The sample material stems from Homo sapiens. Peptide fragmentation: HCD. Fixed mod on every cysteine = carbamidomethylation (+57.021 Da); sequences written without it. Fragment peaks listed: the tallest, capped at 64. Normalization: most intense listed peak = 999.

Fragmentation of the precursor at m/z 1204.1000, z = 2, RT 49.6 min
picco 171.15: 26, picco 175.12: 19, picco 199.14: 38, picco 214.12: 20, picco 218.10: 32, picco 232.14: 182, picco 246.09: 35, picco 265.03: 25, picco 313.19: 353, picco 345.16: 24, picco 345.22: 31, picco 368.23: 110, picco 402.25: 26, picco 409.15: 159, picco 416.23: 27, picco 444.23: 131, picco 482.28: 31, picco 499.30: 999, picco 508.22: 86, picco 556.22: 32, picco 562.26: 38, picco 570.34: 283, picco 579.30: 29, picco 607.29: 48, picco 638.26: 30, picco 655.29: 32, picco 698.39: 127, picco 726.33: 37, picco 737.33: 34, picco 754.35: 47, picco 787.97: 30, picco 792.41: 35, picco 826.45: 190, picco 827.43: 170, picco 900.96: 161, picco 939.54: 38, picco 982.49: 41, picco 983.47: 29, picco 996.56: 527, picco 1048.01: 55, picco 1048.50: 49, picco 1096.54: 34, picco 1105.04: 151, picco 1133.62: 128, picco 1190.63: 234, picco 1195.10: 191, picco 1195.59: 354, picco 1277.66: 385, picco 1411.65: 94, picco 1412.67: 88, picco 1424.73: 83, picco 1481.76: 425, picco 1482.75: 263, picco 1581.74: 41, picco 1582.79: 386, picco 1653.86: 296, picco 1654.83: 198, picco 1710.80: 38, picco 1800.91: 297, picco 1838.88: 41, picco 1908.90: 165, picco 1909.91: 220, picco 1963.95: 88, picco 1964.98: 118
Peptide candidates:
- VVNMYFATGFSGHGLQQAPGIGR [0.99]
Mods: none; Theoretical neutral mass: 2406.1903 Da; Precursor error: -2.0 ppm; Protein match: FAD-dependent oxidoreductase domain-containing protein 1 (FOXRED1, Q96CU9); Species: Homo sapiens; Neutral mass: 2406.185 Da; Stretches of unproven order: none
Peak annotations:
499.30: y5
996.56: y10
1481.76: y15
1582.79: y16
1277.66: y13
1195.59: precursor-NH3 2+
313.19: b3
1800.91: y18
1653.86: y17
570.34: y6
1190.63: y12
1909.91: b18 isotope
1195.10: precursor-H2O 2+
826.45: y8
232.14: y2
827.43: y17 2+
1908.90: b18
900.96: y18 2+
409.15: int. NMY
1105.04: y21 2+
444.23: b4
1133.62: y11
698.39: y7
1411.65: b13
1963.95: y19
508.22: int. VNMY
1424.73: y14
1048.01: y20 2+
607.29: b5
754.35: b6
982.49: y19 2+
1581.74: b15
939.54: y9
199.14: b2
726.33: b14-NH3 2+
246.09: int. NM
737.33: b6-NH3
218.10: int. NM-CO
345.22: y3
482.28: y5-NH3
983.47: b9
579.30: a5
416.23: a4
171.15: a2
402.25: y4
345.16: int. VNM
214.12: int. VN
175.12: y1